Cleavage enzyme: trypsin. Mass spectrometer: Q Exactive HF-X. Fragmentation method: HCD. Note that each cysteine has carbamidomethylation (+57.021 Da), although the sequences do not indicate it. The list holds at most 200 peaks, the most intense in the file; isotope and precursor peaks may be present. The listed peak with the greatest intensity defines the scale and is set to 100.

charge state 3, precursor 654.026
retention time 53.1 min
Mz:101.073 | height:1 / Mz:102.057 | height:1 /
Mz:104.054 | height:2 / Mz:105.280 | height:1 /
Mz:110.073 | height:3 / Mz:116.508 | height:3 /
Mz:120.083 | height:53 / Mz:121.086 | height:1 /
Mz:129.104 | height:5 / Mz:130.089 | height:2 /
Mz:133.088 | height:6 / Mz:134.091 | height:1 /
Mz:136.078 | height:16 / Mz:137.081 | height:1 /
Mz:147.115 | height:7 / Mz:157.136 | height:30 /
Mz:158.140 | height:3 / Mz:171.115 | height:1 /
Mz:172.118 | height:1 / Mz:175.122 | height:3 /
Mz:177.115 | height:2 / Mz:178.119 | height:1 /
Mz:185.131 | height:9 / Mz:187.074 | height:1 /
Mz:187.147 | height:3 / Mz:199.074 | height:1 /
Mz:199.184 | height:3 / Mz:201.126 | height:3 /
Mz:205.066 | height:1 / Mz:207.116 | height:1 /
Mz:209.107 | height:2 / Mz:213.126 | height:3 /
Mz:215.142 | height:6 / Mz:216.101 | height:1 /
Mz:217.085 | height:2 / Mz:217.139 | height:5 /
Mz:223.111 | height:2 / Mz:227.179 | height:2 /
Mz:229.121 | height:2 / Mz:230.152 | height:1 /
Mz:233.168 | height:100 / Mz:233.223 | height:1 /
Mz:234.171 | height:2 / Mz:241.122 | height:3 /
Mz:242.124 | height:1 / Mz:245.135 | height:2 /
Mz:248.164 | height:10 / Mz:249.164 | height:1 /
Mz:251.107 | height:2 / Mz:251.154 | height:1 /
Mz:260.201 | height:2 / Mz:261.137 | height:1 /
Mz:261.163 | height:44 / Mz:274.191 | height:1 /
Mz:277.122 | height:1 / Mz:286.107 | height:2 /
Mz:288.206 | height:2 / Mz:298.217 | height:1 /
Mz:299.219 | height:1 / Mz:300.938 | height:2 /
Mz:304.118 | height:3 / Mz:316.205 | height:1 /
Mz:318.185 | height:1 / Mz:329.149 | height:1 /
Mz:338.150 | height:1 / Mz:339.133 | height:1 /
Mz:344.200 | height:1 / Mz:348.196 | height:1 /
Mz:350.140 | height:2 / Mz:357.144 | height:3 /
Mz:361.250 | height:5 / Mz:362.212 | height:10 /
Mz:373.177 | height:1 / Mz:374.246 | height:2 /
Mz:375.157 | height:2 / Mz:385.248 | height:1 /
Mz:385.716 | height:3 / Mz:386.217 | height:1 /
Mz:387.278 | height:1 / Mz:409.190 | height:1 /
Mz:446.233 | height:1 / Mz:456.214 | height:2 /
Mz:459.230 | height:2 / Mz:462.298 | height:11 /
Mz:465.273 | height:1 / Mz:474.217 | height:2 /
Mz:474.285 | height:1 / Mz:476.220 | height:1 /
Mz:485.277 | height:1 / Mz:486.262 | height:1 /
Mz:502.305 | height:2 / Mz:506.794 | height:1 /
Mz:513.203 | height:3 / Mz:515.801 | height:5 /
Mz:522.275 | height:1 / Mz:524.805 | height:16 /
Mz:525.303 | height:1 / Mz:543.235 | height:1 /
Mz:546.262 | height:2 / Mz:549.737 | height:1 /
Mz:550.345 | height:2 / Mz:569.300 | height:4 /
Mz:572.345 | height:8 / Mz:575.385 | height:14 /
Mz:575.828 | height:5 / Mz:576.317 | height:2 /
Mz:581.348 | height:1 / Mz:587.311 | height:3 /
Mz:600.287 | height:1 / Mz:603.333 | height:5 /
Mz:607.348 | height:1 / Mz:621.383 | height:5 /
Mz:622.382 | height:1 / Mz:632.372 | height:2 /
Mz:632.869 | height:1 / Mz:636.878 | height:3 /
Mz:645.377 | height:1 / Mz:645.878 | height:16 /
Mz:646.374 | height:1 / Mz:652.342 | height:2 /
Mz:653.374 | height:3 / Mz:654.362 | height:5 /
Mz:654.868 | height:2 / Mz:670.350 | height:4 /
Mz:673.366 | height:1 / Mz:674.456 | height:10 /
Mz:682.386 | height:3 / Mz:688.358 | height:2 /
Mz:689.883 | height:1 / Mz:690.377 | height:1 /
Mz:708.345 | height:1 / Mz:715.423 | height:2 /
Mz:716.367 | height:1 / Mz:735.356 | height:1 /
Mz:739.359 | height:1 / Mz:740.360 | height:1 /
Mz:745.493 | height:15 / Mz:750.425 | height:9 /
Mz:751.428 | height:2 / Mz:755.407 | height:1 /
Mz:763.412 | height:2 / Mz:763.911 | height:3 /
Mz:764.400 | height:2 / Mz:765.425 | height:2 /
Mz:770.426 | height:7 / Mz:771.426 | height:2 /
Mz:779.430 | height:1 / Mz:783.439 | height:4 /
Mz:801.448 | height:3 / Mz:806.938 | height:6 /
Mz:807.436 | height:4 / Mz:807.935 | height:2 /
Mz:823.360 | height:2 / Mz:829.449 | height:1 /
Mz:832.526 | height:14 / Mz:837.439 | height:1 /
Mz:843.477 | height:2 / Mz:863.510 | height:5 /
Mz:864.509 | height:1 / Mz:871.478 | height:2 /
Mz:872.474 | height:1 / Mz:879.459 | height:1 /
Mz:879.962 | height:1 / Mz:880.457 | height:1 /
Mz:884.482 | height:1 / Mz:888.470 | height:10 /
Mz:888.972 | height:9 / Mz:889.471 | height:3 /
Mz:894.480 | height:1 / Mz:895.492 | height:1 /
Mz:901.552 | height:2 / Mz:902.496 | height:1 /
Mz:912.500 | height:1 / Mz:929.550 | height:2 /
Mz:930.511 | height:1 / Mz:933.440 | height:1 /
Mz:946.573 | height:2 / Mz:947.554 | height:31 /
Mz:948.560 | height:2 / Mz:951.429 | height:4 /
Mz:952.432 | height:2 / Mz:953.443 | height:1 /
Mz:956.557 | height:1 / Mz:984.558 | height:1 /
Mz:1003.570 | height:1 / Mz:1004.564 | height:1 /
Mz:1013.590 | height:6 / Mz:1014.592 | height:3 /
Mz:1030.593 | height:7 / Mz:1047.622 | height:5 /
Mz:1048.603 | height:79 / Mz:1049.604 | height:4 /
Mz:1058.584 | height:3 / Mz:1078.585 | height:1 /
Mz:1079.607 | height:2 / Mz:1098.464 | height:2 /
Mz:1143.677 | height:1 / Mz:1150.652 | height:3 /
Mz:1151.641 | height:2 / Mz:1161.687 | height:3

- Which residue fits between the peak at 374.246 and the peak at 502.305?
  Delta = 128.059; match: glutamine (Q) (residue mass 128.059).

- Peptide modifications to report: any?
  Nope.

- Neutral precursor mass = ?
  Taking the proton mass 1.00728 off the m/z and then multiplying by 3 gives 1959.056 Da.

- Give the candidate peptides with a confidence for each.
  AIYSFDIHGLQNVQNLK
Assignment confidence: secure, 99%
Close rivals: n/a

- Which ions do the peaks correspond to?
  101.07 (Q immonium), 110.07 (H immonium), 120.08 (F immonium), 121.09 (F immonium 13C), 129.10 (y_1-H2O), 130.09 (y_1-NH3), 136.08 (Y immonium), 137.08 (Y immonium 13C), 147.12 (y_1), 157.14 (a_2), 158.14 (a_2 13C), 185.13 (b_2), 260.20 (y_2), 348.20 (b_3), 350.14 (internal-SFD), 374.25 (y_3), 485.28 (y_4-NH3), 502.31 (y_4), 513.20 (internal-YSFD), 575.83 (y_10++), 632.37 (y_11++), 632.87 (y_11++ 13C), 689.88 (y_12++), 715.42 (y_6), 806.94 (y_14++), 807.44 (y_14++ 13C), 807.94 (y_14++ 13C2), 843.48 (y_7), 879.46 (y_15-H2O++), 879.96 (y_15-NH3++), 880.46 (y_15-NH3++ 13C), 888.47 (y_15++), 888.97 (y_15++ 13C), 889.47 (y_15++ 13C2), 956.56 (y_8), 1013.59 (y_9), 1014.59 (y_9 13C), 1150.65 (y_10)

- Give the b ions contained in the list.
  b2 and b3.

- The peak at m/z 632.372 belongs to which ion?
  The ion y_11++ accounts for m/z 632.372: the last 11 residues (IHGLQNVQNLK), charge 2+.

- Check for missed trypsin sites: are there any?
  None present.